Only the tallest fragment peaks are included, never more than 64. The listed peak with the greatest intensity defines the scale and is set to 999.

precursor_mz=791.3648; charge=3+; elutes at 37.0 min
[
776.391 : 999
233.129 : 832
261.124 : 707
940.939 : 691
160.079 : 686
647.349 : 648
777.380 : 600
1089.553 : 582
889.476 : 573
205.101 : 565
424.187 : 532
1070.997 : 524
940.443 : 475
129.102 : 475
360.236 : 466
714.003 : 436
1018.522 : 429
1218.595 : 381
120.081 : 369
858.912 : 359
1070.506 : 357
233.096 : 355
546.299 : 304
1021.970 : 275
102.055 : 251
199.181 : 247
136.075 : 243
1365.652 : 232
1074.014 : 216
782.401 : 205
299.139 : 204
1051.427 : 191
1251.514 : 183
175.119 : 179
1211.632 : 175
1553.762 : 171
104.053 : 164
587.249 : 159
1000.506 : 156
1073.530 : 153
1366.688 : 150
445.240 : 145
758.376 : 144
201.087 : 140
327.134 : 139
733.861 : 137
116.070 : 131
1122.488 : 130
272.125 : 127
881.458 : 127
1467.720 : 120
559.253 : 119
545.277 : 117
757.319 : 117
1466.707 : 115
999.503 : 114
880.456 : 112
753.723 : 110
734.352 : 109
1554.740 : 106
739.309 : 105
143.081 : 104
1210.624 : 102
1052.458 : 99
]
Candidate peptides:
- MTPYYYSTFEAEIETADGKR, probability 99%
Mods: none
Calculated mass: 2371.0678 Da
Error: +2.0 ppm
Explained intensity: 74%
Source protein: Carbamoyl-phosphate synthase, large subunit (Celly_0164, F0RGH4)
Organism: Cellulophaga lytica
Measured neutral mass: 2371.073 Da
Identified fragments:
  776.391 y_7
  233.129 int. PY-CO
  261.124 int. PY
  940.939 y_16++ iso1
  647.349 y_6
  777.380 y_14++
  1089.553 y_10
  889.476 y_8
  205.101 a_2
  424.187 int. PYY
  940.443 y_16++
  360.236 y_3
  714.003 y_18+++
  1018.522 y_9
  1218.595 y_11
  120.081 Imm-F
  858.912 y_15++
  1070.506 y_18++
  233.096 b_2
  546.299 y_5
  1021.970 y_17++
  102.055 Imm-E
  136.075 Imm-Y
  1365.652 y_12
  299.139 int. YY-CO
  175.119 y_1
  1553.762 y_14
  104.053 Imm-M
  587.249 int. PYYY
  1000.506 y_9-H2O
  445.240 y_8++
  758.376 y_7-H2O
  201.087 int. EA
  327.134 int. YY
  733.861 y_13++
  1467.720 y_13 iso1
  545.277 y_10++
  1466.707 y_13

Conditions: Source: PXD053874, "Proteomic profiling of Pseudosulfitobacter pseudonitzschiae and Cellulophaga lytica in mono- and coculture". The study's record names Cellulophaga lytica and Pseudosulfitobacter pseudonitzschiae. Sample conditions: material: cells from agar colonies; medium: RMAR agar (1.2% agar). For digestion, trypsin was used. Note that the data were acquired on Orbitrap Exploris 480 with HCD fragmentation.